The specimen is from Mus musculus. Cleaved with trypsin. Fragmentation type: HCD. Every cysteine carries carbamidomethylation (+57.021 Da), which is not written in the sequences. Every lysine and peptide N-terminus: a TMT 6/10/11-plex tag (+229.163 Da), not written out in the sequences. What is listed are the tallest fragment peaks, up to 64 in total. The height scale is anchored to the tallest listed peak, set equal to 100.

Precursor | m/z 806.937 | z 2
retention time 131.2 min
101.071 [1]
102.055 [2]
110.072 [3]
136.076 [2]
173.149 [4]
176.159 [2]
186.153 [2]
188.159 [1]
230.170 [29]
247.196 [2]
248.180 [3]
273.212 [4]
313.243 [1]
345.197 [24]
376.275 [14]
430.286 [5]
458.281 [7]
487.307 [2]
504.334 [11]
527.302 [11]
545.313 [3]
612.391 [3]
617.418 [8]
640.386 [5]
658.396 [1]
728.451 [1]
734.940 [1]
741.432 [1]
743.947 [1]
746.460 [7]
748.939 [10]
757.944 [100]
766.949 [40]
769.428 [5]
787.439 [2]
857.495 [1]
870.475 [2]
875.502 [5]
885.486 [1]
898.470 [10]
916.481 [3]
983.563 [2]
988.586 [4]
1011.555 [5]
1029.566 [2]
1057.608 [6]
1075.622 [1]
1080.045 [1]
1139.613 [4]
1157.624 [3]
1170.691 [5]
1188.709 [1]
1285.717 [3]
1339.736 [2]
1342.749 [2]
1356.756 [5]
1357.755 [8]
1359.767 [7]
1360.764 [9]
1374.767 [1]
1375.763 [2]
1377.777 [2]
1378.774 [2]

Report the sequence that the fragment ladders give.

A neutral mass of 1611.859 Da follows from the precursor at m/z 806.937 with charge 2+.

Stepping through the y ions from the C-terminus, beginning from water plus a proton (19.018):
y1 376.275: +357.257 = K(+229.16)
y2 504.334: +128.059 = Q
y3 617.418: +113.084 = L/I
y4 746.460: +129.042 = E
y5 875.502: +129.042 = E
y6 988.586: +113.084 = L/I
Delta (MH+ - last y): 624.28 = an unresolved gap

Beginning at a proton (1.007), read the b ions from the N-terminus:
b1 345.197: +344.190 = D with the terminal +229.16
b2 458.281: +113.084 = L/I

The complement of y 988.586 lies 167.01 from b 458.281: S(+79.97)

The matching sequence is DLS(ph)LEEIQK, which has a calculated mass of 1611.853 Da. The mass differences alone cannot distinguish L from I.

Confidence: very strong
Annotation: 101.071 is immonium Q | 102.055 is immonium E | 230.170 is tag ion | 345.197 is b1 | 376.275 is y1 | 430.286 is a2 | 458.281 is b2 | 487.307 is y2-NH3 | 504.334 is y2 | 527.302 is b3-H3PO4 | 617.418 is y3 | 640.386 is b4-H3PO4 | 728.451 is y4-H2O | 746.460 is y4 | 757.944 is precursor-H3PO4++ | 769.428 is b5-H3PO4 | 857.495 is y5-H2O | 875.502 is y5 | 898.470 is b6-H3PO4 | 988.586 is y6 | 1011.555 is b7-H3PO4 | 1057.608 is y7-H3PO4 | 1139.613 is b8-H3PO4 | 1170.691 is y8-H3PO4